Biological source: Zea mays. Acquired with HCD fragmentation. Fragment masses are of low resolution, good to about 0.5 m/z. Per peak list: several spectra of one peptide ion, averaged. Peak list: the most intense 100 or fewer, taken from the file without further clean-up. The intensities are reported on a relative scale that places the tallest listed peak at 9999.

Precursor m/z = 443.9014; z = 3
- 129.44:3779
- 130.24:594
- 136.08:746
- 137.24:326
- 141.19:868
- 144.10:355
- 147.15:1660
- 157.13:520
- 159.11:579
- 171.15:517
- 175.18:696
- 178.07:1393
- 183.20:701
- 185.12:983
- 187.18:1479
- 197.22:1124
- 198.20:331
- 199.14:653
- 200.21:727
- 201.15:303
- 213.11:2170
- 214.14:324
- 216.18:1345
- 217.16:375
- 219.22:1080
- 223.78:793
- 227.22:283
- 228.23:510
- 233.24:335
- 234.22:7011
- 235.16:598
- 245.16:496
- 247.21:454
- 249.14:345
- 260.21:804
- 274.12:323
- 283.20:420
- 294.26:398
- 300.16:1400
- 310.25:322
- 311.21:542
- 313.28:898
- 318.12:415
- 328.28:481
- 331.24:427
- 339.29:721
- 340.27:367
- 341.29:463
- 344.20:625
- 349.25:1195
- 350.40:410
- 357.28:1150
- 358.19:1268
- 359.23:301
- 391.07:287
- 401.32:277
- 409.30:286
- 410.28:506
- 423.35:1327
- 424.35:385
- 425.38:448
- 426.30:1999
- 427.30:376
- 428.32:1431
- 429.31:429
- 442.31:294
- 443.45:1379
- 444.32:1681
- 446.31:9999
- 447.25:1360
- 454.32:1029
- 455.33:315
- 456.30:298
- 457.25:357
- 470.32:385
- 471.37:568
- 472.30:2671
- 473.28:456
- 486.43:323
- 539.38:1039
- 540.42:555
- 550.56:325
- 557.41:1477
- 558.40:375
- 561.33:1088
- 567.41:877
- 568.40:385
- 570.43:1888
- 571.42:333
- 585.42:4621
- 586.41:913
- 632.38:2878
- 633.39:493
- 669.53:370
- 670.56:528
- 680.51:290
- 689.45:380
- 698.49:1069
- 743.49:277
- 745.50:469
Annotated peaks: y1 +K at 147.15 | y2 +S at 234.22 | y3 +D at 349.25 | y4 +P at 446.31 | y5 +D at 561.33 | y6 +A at 632.38 | y7 +L at 745.50 | b2 +KV at 228.23 | b3 +E at 357.28 | b4 +D at 472.30 | b5 +L at 585.42 | b6 +L at 698.49 | y2-H2O at 216.18 | y3-H2O at 331.24 | y4-H2O at 428.32 | b3-H2O at 339.29 | b4-H2O at 454.32 | b5-H2O at 567.41 | a2 at 200.21 | a5 at 557.41 | y3 13C at 350.40 | y4 13C at 447.25 | b4 13C at 473.28 | b5 13C at 586.41 | y6 13C at 633.39
Proposed peptide: KVEDLLADPDSK
Estimated probability: 0.99
Calculated monoisotopic mass: 1328.6824 Da; Share of listed intensity explained: 47%